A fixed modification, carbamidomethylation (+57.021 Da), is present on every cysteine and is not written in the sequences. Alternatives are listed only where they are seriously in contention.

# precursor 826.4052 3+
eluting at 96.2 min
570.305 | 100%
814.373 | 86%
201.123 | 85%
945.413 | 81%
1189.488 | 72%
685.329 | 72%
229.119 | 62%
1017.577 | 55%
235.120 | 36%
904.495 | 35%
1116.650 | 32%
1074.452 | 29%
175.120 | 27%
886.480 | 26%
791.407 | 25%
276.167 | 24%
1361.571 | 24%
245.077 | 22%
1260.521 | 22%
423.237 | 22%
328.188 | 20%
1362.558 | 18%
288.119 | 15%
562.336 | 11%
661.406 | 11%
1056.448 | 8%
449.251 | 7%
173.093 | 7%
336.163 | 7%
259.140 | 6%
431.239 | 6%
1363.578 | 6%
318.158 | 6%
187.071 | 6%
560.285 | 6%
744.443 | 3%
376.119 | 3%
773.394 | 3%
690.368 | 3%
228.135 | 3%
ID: DLVQPHTILVTADEMEDFFTR [99%]
Molecular formula: C110H169N27O36S
Calculated mass: 2476.1944 Da
Precursor error: -0.3 ppm
Intensity explained: 95%
Bond coverage: 17 of 20
Peak identities:
173.093	internal-TA
175.120	y1
187.071	internal-AD
201.123	a2
228.135	internal-VQ
229.119	b2
235.120	internal-PH
245.077	internal-DE
259.140	y2-NH3
276.167	y2
288.119	internal-TAD
328.188	b3
376.119	internal-DEM
423.237	y3
449.251	internal-PHTI
562.336	internal-PHTIL
570.305	y4
661.406	internal-PHTILV
685.329	y5
690.368	b6
773.394	b7-H2O
791.407	b7
814.373	y6
886.480	b8-H2O
904.495	b8
945.413	y7
1017.577	b9
1056.448	y8-H2O
1074.452	y8
1116.650	b10
1189.488	y9
1260.521	y10
1361.571	y11

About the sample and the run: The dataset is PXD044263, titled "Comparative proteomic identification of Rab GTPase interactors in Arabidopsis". In terms of species, the sample is from Arabidopsis thaliana. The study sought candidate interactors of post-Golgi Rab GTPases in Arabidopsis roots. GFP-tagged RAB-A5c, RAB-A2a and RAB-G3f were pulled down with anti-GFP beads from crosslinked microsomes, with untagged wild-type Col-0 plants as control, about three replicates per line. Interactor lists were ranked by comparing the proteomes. Protein digestion was performed with trypsin. Analysis was carried out on Q Exactive.